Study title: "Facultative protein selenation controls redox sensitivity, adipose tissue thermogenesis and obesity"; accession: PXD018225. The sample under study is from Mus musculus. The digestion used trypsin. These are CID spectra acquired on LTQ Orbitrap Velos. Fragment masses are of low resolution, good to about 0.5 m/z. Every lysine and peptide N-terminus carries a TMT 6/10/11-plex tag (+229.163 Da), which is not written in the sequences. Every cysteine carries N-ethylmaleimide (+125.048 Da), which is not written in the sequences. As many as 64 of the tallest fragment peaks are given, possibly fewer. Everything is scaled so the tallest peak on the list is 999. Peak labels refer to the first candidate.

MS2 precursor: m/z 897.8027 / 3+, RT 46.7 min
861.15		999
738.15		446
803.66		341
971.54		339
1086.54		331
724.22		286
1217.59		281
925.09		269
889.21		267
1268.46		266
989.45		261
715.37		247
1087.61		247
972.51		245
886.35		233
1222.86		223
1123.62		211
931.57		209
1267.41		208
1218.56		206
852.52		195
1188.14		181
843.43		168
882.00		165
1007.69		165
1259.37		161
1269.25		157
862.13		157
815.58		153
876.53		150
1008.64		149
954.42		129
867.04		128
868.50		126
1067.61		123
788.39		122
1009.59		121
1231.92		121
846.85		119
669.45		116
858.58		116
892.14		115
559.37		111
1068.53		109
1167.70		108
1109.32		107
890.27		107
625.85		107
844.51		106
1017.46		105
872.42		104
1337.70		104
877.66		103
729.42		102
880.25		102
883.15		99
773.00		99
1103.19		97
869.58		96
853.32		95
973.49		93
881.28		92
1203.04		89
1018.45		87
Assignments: y5 559.37; y7 715.37; y8 843.43; y9 971.54; y10 1086.54; y11 1217.59; y19++ 1103.19; b8++ 625.85; b9 1337.70; b10++ 738.15; b11++ 803.66; b12++ 861.15; b13++ 925.09; b15++ 1017.46; b17++ 1123.62; b19++ 1203.04; b20++ 1259.37; b9++ or y12-NH3++ 669.45; y8 13C 844.51; y9 13C 972.51; y10 13C 1087.61; y11 13C 1218.56
ID: TRPEFYLNSHMDQQGVISAIR [near certain, 99%]
Modifications: only the fixed ones; Cleavages seen: 13 of 20; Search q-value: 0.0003; From protein: Collagen alpha-3(VI) chain (Col6a3, E9PWQ3); Protein positions: 1073-1093; Precursor neutral mass: 2690.386 Da; Order taken from the database: T1-R2, P3-N8, S18-A19